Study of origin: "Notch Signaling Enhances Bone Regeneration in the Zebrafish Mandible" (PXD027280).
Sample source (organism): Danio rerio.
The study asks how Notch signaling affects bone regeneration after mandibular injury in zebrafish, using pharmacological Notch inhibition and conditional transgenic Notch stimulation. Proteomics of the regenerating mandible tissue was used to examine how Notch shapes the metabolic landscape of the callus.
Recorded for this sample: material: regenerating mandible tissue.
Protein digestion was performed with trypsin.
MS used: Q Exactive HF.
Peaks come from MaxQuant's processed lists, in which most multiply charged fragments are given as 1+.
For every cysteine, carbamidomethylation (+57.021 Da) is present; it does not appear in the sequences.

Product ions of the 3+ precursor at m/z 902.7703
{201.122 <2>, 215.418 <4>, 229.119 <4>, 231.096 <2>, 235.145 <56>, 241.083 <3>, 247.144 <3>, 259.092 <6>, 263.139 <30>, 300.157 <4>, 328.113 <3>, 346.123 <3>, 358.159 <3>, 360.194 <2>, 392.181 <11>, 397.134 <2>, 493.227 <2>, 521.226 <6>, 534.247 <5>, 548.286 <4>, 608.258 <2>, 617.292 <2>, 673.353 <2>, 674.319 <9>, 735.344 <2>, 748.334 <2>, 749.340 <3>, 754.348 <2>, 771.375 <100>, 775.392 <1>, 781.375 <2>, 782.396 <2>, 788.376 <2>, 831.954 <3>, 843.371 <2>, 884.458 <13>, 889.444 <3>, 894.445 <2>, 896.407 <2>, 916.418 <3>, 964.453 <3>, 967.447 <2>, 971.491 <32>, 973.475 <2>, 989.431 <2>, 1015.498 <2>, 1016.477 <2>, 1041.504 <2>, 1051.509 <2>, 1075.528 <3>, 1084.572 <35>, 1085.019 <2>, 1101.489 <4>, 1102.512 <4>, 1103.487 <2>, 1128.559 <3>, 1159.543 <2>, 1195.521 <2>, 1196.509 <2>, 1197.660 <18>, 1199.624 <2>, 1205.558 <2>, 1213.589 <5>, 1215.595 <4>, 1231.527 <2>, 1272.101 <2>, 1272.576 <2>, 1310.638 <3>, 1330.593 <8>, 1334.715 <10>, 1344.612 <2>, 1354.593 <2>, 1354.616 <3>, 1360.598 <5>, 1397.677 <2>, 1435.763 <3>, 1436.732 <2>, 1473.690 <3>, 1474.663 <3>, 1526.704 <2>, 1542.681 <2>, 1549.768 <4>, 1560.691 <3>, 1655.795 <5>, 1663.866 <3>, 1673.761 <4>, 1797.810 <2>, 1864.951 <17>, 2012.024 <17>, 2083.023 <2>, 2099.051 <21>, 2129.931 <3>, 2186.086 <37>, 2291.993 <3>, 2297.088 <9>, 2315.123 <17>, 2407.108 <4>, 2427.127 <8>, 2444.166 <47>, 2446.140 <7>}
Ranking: {"YVEESSFSDLNTHLLSLPGGAEANR": "99%"}
Intensity explained: 74%; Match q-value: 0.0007
Marked peaks: 201.122 int LS; 229.119 int VE; 231.096 int EE-CO; 235.145 a2; 241.083 int EE-H2O; 259.092 int EE; 263.139 b2; 328.113 int EES-H2O; 346.123 int EES; 358.159 int VEE; 360.194 y3; 392.181 b3; 493.227 a4; 521.226 b4; 608.258 b5; 674.319 y7; 754.348 y8-NH3; 771.375 y8; 831.954 y16++; 884.458 y9; 971.491 y10; 1041.504 y20-NH3++; 1084.572 y11; 1197.660 y12; 1213.589 y23-H2O++; 1334.715 y13; 1354.593 b12-H2O; 1435.763 y14; 1864.951 y18; 2012.024 y19; 2099.051 y20; 2186.086 y21; 2315.123 y22; 2427.127 y23-NH3; 2444.166 y23